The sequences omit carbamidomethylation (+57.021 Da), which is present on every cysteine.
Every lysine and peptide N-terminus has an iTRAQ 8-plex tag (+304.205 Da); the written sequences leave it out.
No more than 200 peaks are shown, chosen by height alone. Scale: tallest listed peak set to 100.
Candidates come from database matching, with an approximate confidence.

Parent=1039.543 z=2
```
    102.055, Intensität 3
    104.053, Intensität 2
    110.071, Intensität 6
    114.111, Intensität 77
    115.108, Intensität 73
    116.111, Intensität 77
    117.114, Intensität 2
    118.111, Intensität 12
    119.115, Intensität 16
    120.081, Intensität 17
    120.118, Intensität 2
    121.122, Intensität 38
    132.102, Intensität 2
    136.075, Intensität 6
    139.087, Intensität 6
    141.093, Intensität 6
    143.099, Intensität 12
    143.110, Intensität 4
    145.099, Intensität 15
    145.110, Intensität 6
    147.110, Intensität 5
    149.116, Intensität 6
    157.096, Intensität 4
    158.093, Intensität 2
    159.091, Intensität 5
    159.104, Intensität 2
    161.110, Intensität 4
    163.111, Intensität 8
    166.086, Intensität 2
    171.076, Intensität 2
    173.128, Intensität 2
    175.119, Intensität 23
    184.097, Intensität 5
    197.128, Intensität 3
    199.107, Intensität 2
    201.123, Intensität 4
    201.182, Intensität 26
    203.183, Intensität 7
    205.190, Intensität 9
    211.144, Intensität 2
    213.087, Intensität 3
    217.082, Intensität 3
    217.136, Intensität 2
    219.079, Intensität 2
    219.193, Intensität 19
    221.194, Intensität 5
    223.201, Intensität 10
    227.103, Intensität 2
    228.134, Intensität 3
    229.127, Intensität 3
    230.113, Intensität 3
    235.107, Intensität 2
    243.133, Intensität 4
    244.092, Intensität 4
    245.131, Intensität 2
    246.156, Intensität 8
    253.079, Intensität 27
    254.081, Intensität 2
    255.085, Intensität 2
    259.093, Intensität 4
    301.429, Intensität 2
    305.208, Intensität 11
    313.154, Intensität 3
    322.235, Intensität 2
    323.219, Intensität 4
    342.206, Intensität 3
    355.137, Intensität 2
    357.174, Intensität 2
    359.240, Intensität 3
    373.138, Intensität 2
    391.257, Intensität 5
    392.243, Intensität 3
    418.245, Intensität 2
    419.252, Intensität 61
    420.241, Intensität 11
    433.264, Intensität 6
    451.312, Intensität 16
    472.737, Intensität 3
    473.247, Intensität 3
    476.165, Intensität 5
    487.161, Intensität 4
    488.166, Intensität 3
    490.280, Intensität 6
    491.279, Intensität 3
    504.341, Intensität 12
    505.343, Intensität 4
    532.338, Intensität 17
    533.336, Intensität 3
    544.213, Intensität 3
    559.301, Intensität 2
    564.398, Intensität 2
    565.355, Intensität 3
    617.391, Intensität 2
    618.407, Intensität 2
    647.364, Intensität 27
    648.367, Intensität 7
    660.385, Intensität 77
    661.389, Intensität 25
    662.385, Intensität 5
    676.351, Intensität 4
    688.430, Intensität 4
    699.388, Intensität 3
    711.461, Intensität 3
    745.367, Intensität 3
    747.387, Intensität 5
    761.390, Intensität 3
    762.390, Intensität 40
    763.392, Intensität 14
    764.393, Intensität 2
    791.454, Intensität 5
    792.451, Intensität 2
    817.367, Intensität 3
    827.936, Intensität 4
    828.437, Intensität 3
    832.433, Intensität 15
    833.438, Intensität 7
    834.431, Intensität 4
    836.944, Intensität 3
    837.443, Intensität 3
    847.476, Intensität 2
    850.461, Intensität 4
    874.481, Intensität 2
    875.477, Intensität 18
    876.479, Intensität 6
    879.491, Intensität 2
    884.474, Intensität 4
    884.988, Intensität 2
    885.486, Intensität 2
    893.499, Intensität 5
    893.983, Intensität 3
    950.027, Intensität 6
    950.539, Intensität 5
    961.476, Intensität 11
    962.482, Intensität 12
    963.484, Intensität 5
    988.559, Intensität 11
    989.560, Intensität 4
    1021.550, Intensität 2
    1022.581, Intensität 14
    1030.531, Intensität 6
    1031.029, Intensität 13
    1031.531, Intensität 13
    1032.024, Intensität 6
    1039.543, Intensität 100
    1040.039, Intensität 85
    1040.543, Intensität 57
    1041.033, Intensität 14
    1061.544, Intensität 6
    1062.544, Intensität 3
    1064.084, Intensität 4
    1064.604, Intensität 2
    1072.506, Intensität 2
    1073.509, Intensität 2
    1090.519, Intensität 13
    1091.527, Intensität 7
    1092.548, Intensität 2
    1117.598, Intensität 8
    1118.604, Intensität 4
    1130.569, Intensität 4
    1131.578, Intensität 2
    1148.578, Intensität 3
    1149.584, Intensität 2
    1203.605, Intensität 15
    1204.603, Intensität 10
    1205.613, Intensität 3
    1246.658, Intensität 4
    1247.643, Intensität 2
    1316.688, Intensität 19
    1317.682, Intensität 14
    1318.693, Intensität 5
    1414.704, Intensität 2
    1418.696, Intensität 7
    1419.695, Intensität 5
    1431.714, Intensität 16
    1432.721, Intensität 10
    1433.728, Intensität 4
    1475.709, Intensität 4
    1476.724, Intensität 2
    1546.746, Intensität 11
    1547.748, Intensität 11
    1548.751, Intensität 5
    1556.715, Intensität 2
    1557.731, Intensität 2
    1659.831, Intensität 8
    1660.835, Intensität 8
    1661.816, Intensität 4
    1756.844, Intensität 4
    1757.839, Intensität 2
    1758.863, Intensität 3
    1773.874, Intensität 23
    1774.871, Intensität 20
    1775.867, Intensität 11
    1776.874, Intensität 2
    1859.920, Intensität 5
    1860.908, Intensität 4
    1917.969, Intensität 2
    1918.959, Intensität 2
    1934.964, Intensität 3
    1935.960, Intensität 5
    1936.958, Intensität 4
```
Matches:
1. NIDDIIEEGDGIMIAR (99%)
Modified residues: only the fixed ones | Molecular formula: C81[13C]7H148N23[15N]O31S | Calculated monoisotopic mass: 2077.0668 Da | Cleavages seen: 14 of 15 | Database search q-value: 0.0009 | Precursor neutral mass: 2077.071 Da
Interpreted peaks: precursor++ (1039.543), precursor++ M+1 (1040.039), y6 (660.385), reporter (114.111), reporter (116.111), reporter (115.108), b1 (419.252), precursor++ M+2 (1040.543), b4 (762.390), reporter (121.122), b3 (647.364), y6 M+1 (661.389), y1 (175.119), y12 (1316.688), b5 (875.477), b2 (532.338), reporter (119.115), y13 (1431.714), y8 (832.433), y11 (1203.605), y12 M+1 (1317.682), b4 M+1 (763.392), precursor-NH3++ M+1 (1031.531), y10 (1090.519), precursor-NH3++ (1031.029), y9 M+1 (962.482), a2 (504.341), reporter (118.111), y14 (1546.746), y9 (961.476), b6 (988.559), y14 M+1 (1547.748), y11 M+1 (1204.603), y13 M+1 (1432.721), y2 (246.156), y15 (1659.831), b7 (1117.598), y15 M+1 (1660.835), b3 M+1 (648.367), b10 (1418.696), y8 M+1 (833.438), y10 M+1 (1091.527), y4 (490.280), precursor-H2O++ (1030.531), b5 M+1 (876.479), b10 M+1 (1419.695), y12 M+2 (1318.693), a1 (391.257), y9 M+2 (963.484), y14 M+2 (1548.751), b6 M+1 (989.560), b8 (1246.658), int. IE (243.133), b7 M+1 (1118.604), y13 M+2 (1433.728), a2 M+1 (505.343), int. EE (259.093), b11 (1475.709), b4-NH3 (745.367), y4 M+1 (491.279), y2-NH3 (229.127), Imm-E (102.055), y3 (359.240), y11 M+2 (1205.613), y1-NH3 (158.093), reporter (117.114), y10-H2O (1072.506), reporter (120.118), b11 M+1 (1476.724), Imm-M (104.053), int. IM-CO (217.136), b4 M+2 (764.393), int. IM (245.131), y10-H2O M+1 (1073.509), a5 (847.476)

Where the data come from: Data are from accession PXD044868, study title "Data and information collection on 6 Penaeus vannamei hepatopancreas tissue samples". The sample was prepared from Penaeus vannamei. Sample conditions: material: hepatopancreas; treatment: white spot syndrome virus infection; time: 12 h post infection. The digest was prepared with trypsin. Mass spectrometer: Q Exactive HF.